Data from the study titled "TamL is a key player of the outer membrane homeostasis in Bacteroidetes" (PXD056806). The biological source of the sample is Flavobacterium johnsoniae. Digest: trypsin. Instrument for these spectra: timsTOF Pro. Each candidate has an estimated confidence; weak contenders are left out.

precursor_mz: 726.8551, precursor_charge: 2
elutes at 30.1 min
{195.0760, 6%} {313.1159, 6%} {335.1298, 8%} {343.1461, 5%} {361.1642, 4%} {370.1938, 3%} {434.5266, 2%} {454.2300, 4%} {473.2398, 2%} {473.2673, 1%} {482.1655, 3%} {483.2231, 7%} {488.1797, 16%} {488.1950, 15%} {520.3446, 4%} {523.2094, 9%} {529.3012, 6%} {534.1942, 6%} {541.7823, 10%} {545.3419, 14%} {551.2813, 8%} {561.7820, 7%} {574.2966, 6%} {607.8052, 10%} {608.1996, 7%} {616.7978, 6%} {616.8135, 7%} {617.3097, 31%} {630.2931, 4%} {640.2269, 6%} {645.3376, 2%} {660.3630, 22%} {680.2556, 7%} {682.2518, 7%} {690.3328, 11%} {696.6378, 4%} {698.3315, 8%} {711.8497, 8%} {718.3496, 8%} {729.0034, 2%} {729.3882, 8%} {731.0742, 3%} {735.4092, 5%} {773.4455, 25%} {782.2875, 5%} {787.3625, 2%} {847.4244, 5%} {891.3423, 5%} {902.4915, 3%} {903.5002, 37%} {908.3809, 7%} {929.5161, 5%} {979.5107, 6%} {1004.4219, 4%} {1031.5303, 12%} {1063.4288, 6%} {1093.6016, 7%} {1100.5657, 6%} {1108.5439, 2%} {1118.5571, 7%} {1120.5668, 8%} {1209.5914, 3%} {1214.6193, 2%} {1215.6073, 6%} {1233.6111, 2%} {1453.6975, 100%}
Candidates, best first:
  GYNSEELDLEKR - 99%
Modifications: none; Formula: C61H97N17O24; Calculated monoisotopic mass: 1451.6892 Da; Share of listed intensity explained: 29%; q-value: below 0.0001; Taxon: Flavobacterium johnsoniae
Fragment matches: 545.3419 -> y4, 660.3630 -> y5, 773.4455 -> y6, 902.4915 -> y7, 1031.5303 -> y8, 1118.5571 -> y9, 616.8135 -> y10^2+, 698.3315 -> y11^2+, 335.1298 -> b3, 680.2556 -> b6, 908.3809 -> b8, 1100.5657 -> y9-H2O, 551.2813 -> y9-NH3^2+, 1214.6193 -> y10-H2O, 1215.6073 -> y10-NH3, 607.8052 -> y10-H2O^2+, 891.3423 -> b8-NH3, 1004.4219 -> b9-NH3, 718.3496 -> prec-NH3^2+